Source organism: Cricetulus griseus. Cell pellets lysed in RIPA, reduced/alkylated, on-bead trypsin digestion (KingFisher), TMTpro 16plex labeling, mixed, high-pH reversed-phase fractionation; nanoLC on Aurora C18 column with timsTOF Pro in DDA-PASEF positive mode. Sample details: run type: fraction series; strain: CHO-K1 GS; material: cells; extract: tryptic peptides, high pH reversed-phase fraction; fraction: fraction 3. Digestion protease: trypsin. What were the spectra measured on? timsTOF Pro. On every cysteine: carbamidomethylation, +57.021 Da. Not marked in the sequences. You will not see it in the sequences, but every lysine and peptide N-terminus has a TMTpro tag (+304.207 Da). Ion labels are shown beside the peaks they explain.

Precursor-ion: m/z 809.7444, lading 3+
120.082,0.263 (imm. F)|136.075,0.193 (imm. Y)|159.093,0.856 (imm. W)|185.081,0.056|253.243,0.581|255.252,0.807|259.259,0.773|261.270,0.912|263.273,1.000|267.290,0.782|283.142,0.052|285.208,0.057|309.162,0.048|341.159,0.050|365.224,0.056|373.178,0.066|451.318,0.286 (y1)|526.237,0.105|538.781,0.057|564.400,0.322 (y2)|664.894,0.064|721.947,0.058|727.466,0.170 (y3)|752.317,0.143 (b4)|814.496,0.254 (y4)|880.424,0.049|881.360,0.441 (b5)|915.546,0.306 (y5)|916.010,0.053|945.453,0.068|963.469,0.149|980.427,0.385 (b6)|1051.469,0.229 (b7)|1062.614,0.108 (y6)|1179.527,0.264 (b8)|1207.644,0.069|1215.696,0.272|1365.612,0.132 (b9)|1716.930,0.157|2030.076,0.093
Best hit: DCGDEVAQWFTSYLK 0.99
Modifications: only the fixed ones; Calculated mass: 2426.2073 Da